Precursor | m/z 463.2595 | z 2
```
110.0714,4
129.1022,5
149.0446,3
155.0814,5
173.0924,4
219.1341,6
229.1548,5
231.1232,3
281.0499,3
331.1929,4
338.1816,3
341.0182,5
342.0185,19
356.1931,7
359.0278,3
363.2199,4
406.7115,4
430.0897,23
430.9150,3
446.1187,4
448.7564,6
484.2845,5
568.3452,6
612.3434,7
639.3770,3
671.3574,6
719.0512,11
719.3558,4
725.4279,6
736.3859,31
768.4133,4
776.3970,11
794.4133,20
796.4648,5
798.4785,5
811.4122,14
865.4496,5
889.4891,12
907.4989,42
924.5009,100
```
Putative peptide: EALQKHSL
Posterior probability: 0.99
Modifications: none; Formula: C40H68N12O13; Precursor mass error: +1.7 ppm; Explained intensity: 20%; Cleavages seen: 7 of 7; Protein match: SCL-interrupting locus protein (STIL, Q15468); Protein positions: 635-642; Species: Homo sapiens
Matched peaks:
- imm(H), 110.07
- a2, 173.09
- y2, 219.13
- y3-H2O, 338.18
- y3, 356.19
- y6 2+, 363.22
- y4, 484.28
- y5, 612.34
- y6, 725.43
- b7-H2O, 776.40
- b7, 794.41
- y7, 796.46

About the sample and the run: organism=Homo sapiens. Sample conditions: material: primary tumor tissue (colon); clinical group: colorectal adenocarcinoma; extract: HLA class I peptides (W6/32 immunoprecipitation). These are peptides measured without any protease digest. The peptides were measured on Orbitrap Ascend.